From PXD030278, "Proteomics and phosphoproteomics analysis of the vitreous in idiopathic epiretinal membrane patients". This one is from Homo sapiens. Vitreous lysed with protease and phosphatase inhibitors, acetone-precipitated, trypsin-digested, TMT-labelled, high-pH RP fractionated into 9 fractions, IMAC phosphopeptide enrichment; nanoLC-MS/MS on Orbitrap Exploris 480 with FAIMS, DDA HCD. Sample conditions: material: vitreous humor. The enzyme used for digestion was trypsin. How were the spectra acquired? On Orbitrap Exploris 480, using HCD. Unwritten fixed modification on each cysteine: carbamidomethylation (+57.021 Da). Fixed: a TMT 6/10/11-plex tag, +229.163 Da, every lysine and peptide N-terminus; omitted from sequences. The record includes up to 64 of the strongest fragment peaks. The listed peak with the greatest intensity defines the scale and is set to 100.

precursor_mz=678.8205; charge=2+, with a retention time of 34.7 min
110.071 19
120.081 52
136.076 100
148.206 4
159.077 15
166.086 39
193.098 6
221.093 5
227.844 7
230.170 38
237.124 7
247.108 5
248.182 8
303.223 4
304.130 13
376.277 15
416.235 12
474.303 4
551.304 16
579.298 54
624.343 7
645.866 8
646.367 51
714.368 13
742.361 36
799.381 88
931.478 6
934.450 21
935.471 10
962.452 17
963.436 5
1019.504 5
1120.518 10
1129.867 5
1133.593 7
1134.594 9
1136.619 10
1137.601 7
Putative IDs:
  EGYYGYTGAF, 99%
Share of listed intensity explained: 72% | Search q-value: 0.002 | Protein: Serotransferrin (TF, P02787) | Species: Homo sapiens | Stretches of unproven order: E1-G2, T7-G8
Matched peaks:
110.071 19 unknown
120.081 52 imm F
136.076 100 imm Y
148.206 4 unknown
159.077 15 int(TG)
166.086 39 y1
193.098 6 int(GY-CO)
221.093 5 int(GY)
227.844 7 unknown
230.170 38 intact tag
237.124 7 y2
247.108 5 unknown
248.182 8 unknown
303.223 4 unknown
304.130 13 unknown
376.277 15 unknown
416.235 12 b2
474.303 4 unknown
551.304 16 a3
579.298 54 b3
624.343 7 unknown
645.866 8 unknown
646.367 51 unknown
714.368 13 a4
742.361 36 b4
799.381 88 b5
931.478 6 unknown
934.450 21 a6
935.471 10 unknown
962.452 17 b6
963.436 5 unknown
1019.504 5 unknown
1120.518 10 b8
1129.867 5 unknown
1133.593 7 unknown
1134.594 9 unknown
1136.619 10 unknown
1137.601 7 unknown